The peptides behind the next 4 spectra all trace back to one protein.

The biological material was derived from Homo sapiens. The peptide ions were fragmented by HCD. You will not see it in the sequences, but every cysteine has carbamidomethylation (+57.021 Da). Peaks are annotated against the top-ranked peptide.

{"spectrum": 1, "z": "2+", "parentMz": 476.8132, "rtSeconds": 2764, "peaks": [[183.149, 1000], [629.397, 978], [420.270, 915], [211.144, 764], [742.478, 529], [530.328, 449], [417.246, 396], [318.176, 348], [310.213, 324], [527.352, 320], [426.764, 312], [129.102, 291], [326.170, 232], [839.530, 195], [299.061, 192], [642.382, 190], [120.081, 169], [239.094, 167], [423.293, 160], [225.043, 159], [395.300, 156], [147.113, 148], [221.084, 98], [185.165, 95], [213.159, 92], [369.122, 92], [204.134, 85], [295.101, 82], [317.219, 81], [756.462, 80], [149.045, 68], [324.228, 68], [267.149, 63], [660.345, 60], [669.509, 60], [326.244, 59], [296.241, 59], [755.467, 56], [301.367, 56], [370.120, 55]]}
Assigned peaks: y1-H2O 129.102, y1 147.113, a2 183.149, internal LV-CO 185.165, b2 211.144, internal LV 213.159, internal PLV 310.213, y3 318.176, b3 324.228, internal LVL 326.244, a4 395.300, y4 417.246, y8^2+ 420.270, b4 423.293, y5 530.328, y6 629.397, y7 742.478, y8 839.530
Best candidate: IPLVLVGNK (confidence 0.99)

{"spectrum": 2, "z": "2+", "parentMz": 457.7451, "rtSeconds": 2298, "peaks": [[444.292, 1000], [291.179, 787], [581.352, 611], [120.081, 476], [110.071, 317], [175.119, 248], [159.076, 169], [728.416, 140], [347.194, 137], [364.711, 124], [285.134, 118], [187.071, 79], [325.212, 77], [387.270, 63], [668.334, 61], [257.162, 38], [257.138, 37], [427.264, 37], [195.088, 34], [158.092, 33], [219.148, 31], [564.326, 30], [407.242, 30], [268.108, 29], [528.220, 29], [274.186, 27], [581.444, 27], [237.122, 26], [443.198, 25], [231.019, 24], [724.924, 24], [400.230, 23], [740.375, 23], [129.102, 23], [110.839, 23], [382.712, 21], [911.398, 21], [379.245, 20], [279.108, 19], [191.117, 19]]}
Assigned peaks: immonium H 110.071, immonium F 120.081, y1-NH3 158.092, a2 159.076, y1 175.119, b2 187.071, internal HG 195.088, internal FH-CO 257.138, y2-NH3 257.162, y2 274.186, internal FH 285.134, y5^2+ 291.179, y6^2+ 364.711, y3 387.270, y7^2+ 400.230, internal HGLV 407.242, y4-NH3 427.264, y4 444.292, b5 528.220, y5-NH3 564.326, y5 581.352, y6 728.416, b7 740.375
Best candidate: DAFHGLVR (confidence 0.99)

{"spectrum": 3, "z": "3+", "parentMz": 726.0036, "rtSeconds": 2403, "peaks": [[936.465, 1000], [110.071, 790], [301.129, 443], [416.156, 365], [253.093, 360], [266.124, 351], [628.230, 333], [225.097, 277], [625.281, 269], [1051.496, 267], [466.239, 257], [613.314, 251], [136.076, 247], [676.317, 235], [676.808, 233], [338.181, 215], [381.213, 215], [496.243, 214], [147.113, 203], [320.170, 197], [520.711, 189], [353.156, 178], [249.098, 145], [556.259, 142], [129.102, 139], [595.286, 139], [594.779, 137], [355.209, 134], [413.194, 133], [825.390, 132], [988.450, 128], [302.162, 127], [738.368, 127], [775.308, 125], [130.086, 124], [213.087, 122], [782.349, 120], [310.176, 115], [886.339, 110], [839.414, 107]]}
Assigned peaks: immonium H 110.071, y1-H2O 129.102, y1-NH3 130.086, immonium Y 136.076, y1 147.113, internal PD 213.087, internal SH 225.097, internal HD 253.093, internal HQ 266.124, internal YH 301.129, y2 310.176, b3-H2O 320.170, b3 338.181, internal SHQ 353.156, y3 381.213, b7^2+ 413.194, internal DYH 416.156, b4 466.239, y4 496.243, internal PTIED 556.259, y10^2+ 594.779, y10^2+ M+1 595.286, b5 613.314, y5 625.281, y11^2+ 676.317, y6 738.368, y13^2+ 782.349, b7 825.390, y7 839.414, y8 936.465, b8 988.450, y9 1051.496
Best candidate: ISHQFPDYHDPTIEDAYK (confidence 0.99)

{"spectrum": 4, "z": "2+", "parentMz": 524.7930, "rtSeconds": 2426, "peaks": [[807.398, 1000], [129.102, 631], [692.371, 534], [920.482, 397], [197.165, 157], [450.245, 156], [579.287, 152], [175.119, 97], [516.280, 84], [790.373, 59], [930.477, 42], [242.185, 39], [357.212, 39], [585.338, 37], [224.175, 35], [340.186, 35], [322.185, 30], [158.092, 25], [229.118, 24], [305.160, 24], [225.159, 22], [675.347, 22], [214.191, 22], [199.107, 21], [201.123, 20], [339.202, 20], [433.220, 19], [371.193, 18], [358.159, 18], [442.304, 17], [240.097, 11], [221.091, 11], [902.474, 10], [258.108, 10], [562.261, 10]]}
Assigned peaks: y1-NH3 158.092, y1 175.119, internal ID-CO 201.123, a2 214.191, b2-H2O 224.175, b2-NH3 225.159, internal ID 229.118, internal EQ-H2O 240.097, b2 242.185, internal EQ 258.108, y2-NH3 305.160, y2 322.185, b3-H2O 339.202, b3-NH3 340.186, b3 357.212, internal DLE 358.159, internal LEQ 371.193, y3-NH3 433.220, y3 450.245, parent-NH3^2+ 516.280, y4-NH3 562.261, y4 579.287, y5-NH3 675.347, y5 692.371, y6-NH3 790.373, y6 807.398, y7-H2O 902.474, y7 920.482
Best candidate: KIDLEQFR (confidence 0.99)

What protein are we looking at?
GTP-binding protein Rit2 (RIT2, Q99578).

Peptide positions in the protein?
ISHQFPDYHDPTIEDAYK (41-58), IPLVLVGNK (126-134), KIDLEQFR (134-141), DAFHGLVR (172-179).

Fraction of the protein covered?
A total of 42 of 217 residues (19%).